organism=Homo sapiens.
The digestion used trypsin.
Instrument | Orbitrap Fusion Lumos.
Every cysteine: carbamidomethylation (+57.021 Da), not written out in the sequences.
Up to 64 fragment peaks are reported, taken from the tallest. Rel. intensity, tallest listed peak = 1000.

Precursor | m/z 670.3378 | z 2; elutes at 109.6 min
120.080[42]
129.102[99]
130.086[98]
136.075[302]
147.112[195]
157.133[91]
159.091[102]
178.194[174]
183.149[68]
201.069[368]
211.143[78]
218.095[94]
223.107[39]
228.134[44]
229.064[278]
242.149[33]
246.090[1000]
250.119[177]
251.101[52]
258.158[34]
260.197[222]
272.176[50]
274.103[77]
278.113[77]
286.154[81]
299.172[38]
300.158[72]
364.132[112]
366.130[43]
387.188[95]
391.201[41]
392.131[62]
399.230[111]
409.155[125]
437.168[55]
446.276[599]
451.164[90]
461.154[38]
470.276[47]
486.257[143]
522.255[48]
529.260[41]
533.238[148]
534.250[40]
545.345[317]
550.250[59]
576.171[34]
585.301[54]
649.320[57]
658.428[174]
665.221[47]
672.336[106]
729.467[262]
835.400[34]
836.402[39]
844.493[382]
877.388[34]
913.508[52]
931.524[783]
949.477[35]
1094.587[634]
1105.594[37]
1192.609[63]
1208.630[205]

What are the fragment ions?
246.090: b(2) | 931.524: y(8) | 1094.587: y(9) | 446.276: y(3) | 844.493: y(7) | 545.345: y(4) | 136.075: Y immonium | 229.064: b(2)-NH3 | 729.467: y(6) | 260.197: y(2) | 1208.630: y(10) | 147.112: y(1) | 250.119: int. NY-CO | 658.428: y(5) | 409.155: b(3) | 159.091: W immonium | 129.102: y(1)-H2O | 130.086: y(1)-NH3 | 387.188: int. SDAI | 218.095: a(2) | 286.154: int. VW | 278.113: int. NY | 274.103: int. SDA | 392.131: b(3)-NH3 | 437.168: int. YSDA | 251.101: int. YS | 913.508: y(8)-H2O | 470.276: int. AIVW | 665.221: b(6)-NH3 | 366.130: int. YSD | 223.107: int. YS-CO | 258.158: int. VW-CO

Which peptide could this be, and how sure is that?
MNYSDAIVWLK - almost certain, 99%

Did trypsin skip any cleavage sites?
None were missed.

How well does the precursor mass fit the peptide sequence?
The error is -2.4 ppm relative to the theoretical m/z of 670.3394.